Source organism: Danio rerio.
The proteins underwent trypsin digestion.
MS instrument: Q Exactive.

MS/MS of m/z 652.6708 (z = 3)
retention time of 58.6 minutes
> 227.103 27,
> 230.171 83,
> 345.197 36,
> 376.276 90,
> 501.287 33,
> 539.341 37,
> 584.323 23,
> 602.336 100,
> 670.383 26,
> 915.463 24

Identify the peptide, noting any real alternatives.
[TMT6plex]-N[Deamidated]GVTPESIEEMYK[TMT6plex]
Confidence: 98%

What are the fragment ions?
m/z 602.34: b4
m/z 376.28: y1
m/z 230.17: whole tag
m/z 539.34: y2
m/z 345.20: b1
m/z 501.29: b3
m/z 227.10: internal PE
m/z 670.38: y3
m/z 915.46: b7
m/z 584.32: b4-H2O